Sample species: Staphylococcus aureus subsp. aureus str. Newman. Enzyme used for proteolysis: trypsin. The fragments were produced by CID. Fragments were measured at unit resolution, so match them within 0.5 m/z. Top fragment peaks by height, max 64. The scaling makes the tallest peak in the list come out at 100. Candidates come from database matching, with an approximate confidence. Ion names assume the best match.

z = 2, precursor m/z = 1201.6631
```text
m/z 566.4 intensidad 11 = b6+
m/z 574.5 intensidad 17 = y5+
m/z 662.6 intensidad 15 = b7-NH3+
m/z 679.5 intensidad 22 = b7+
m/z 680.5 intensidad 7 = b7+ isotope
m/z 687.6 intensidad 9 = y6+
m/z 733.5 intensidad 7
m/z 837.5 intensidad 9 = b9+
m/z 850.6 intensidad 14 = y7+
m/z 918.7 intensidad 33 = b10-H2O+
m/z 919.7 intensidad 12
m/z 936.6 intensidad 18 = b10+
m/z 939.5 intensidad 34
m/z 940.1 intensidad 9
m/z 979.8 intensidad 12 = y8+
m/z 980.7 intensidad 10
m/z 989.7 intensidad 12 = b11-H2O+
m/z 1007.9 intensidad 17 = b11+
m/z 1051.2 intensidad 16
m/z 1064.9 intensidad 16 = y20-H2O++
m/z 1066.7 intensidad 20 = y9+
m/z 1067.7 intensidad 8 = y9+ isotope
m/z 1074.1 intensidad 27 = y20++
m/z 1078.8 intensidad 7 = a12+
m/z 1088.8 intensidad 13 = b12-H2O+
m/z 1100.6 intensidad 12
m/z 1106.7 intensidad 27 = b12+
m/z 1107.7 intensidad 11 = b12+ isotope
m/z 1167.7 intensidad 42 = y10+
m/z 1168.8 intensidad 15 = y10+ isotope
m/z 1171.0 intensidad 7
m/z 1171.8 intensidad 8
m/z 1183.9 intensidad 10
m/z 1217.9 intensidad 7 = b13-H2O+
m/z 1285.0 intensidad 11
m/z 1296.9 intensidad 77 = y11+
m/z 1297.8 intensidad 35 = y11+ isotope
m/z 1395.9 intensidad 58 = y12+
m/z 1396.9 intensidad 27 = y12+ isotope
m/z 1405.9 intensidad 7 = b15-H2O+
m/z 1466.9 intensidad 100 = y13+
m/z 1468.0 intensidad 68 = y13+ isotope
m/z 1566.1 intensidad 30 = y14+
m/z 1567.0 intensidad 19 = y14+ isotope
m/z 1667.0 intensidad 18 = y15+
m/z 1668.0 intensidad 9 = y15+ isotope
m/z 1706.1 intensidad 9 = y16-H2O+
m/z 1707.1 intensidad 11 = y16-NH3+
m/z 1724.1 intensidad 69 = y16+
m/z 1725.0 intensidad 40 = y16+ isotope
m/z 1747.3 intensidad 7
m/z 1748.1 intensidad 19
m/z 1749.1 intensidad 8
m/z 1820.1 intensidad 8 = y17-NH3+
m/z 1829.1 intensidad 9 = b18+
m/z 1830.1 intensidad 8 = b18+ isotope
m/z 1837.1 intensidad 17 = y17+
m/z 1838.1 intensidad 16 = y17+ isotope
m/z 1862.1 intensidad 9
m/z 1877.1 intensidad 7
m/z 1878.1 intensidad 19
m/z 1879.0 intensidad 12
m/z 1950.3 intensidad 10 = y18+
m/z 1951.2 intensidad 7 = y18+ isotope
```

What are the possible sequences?
AGQPVLLGTVAVETSEYISNLLK
Confidence: very strong, 99%

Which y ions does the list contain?
y5, y6, y7, y8, y9, y10, y11, y12, y13, y14, y15, y16, y17, y18 and y20.

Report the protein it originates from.
Protein translocase subunit SecA 1 (secA1, A6QF62), residues 434 to 456.